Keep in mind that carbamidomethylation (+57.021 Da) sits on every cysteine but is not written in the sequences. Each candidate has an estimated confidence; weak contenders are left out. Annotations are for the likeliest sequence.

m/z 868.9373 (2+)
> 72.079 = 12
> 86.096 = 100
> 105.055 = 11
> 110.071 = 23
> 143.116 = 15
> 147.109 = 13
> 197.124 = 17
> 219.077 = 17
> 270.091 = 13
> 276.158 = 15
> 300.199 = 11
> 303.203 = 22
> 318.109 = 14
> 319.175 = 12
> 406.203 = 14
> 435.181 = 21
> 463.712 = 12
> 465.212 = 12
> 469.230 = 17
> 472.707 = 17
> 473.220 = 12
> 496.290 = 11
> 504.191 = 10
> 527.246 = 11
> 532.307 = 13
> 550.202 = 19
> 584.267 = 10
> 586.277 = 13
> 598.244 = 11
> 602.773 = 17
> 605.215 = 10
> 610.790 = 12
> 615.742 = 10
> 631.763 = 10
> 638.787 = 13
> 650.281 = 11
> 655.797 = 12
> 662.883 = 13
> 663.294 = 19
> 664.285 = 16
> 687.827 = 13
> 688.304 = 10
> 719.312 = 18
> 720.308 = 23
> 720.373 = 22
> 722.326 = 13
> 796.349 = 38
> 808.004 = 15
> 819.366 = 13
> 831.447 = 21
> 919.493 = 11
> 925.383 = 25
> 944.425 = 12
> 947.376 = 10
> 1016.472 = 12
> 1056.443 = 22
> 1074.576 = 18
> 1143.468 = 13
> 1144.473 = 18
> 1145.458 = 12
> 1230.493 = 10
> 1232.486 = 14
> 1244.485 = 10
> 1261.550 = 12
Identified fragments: 72.079 = V immonium; 86.096 = L/I immonium; 110.071 = H immonium; 303.203 = y3; 435.181 = b3; 532.307 = y6; 550.202 = b4; 663.294 = b5; 720.308 = b6; 720.373 = y15++; 819.366 = b7; 831.447 = y9; 1074.576 = y12
First choice: [Gln->pyro-Glu]-QWHDLGVSDALAGTGVK [secure]
Modified residues: cyclisation to pyroglutamate on the N-terminus | Formula: C77H117N21O25 | Calculated mass: 1735.8529 Da | Mass error: +4.1 ppm | Matched intensity: 32% | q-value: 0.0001 | Source protein: Fe3+-hydroxamate ABC transporter substrate-binding protein (HFX_1529, I3R4S6) | Residues: 278-294 | Species: Haloferax mediterranei | Measured neutral mass: 1735.860 Da | Order taken from the database: Q1-W2, D9-L11, A12-T14, G15-K17

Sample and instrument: Derived from Haloferax mediterranei ATCC 33500. The sample: strain: R-4 (ATCC 33500); material: membrane fraction (detergent micelles); genotype: wild type; treatment: anaerobic with 50 mM nitrate (denitrifying); time: 6 days anaerobic incubation; medium: 20% salt water with 0.5% yeast extract; extract: Triton X-100 solubilised membrane proteins; method: reversed-phase peptide LC, positive ESI QTOF, Auto MS/MS. Digestion enzyme: trypsin. Ions fragmented via CID.